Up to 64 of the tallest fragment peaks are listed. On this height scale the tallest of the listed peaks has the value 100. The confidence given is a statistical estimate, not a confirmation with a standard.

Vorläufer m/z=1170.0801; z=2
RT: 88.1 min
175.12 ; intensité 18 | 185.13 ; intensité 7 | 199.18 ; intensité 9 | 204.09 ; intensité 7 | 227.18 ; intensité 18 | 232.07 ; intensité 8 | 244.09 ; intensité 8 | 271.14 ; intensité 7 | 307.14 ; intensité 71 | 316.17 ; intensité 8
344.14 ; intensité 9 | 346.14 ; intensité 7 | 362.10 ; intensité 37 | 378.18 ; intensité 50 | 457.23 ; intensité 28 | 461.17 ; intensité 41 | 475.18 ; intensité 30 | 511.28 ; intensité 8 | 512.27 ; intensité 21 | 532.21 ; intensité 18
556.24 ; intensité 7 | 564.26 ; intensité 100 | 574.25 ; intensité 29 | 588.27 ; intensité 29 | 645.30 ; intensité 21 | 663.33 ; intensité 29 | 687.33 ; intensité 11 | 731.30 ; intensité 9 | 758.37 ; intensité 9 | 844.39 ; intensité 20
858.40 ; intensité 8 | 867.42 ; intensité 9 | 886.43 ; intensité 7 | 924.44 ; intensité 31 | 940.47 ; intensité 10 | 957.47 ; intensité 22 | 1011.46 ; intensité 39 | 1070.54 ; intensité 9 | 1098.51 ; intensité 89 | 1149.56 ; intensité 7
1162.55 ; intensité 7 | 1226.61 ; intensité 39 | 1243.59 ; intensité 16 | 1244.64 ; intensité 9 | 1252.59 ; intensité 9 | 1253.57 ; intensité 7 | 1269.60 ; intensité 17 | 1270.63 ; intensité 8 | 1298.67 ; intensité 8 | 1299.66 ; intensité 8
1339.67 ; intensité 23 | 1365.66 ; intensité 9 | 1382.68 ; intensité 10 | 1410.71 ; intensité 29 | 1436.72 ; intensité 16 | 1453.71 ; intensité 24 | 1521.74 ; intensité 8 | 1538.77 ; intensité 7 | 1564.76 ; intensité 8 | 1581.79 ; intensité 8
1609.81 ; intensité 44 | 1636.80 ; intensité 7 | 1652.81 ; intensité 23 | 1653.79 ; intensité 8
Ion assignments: {"y2 +C(cam)K": 307.14, "y3 +A": 378.18, "y4 +W": 564.26, "y5 +V": 663.33, "y7 +GF": 867.42, "y8 +G": 924.44, "y9 +S": 1011.46, "y10 +S": 1098.51, "y11 +K(carb)": 1269.60, "y12 +L": 1382.68, "y13 +A": 1453.71, "y14 +Q": 1581.79, "y15 +A": 1652.81, "b2 +LI": 227.18, "b4 +DD": 457.23, "b5 +M": 588.27, "b6 +V": 687.33, "b7 +A": 758.37, "b8 +Q": 886.43, "b9 +A": 957.47, "b10 +L": 1070.54, "y11-NH3": 1252.59, "y12-NH3": 1365.66, "y14-NH3": 1564.76, "a2": 199.18, "int AL": 185.13, "int AC(cam)": 232.07, "int IDD": 344.14, "int DMV": 346.14, "int DDM": 362.10, "int DDMV": 461.17}
Putative peptide: LIDDMVAQALK(carb)SSGGFVWAC(cam)K
Estimated probability: 90%
Modified residues: carbamylation on K11 and carbamidomethylation on C20
Elemental formula: C103H163N27O31S2
Calculated monoisotopic mass: 2338.1450 Da
Cleavages seen: 16 of 20
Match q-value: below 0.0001
Protein's organism: Dreissena polymorpha

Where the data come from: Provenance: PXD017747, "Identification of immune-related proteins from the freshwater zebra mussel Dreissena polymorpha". The biological source of the sample is Dreissena polymorpha. The study looks for immune proteins of the zebra mussel Dreissena polymorpha by exposing pooled hemolymph ex vivo for 4 h to the protozoan Cryptosporidium parvum or to RNA poly I:C (a virus mimic), against unexposed controls. Hemocytes and plasma were analysed separately by label-free shotgun proteomics, with five replicates per condition and compartment. The digestion used trypsin. The data come from Q Exactive HF.